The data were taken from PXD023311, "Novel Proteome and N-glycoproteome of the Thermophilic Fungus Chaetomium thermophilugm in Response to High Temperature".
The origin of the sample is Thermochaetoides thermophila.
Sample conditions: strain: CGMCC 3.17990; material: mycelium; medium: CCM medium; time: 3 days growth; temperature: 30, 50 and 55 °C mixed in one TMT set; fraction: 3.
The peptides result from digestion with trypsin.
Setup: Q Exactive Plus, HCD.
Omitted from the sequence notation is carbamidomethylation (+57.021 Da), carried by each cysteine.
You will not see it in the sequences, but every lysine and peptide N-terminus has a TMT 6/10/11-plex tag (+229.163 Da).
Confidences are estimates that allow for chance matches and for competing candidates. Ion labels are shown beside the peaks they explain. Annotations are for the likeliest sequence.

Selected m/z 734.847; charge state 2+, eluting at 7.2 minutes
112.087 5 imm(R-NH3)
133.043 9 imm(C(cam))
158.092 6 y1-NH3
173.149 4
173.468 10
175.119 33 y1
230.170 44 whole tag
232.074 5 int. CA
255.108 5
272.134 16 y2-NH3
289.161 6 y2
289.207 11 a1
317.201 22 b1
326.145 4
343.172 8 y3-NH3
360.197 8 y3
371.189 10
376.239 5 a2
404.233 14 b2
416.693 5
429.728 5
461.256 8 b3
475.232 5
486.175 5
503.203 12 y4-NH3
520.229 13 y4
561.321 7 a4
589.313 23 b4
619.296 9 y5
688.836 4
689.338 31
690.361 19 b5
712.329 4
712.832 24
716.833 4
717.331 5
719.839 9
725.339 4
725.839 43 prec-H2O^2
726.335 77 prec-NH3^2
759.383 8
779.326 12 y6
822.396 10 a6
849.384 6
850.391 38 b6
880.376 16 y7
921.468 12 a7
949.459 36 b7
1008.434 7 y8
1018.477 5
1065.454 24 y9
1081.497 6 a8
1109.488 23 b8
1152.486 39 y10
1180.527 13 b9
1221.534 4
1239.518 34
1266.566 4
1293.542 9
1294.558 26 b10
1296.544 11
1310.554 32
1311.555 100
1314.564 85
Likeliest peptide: SSGQTCVCANR
Conf.: 0.99
Modified residues: only the fixed ones
Calculated monoisotopic mass: 1467.6761 Da
Backbone bonds with an ion: 10 of 10
From protein: Succinate-semialdehyde dehydrogenase (CTHT_0073510, G0SHV5)
Precursor neutral mass: 1467.679 Da
Order taken from the database: none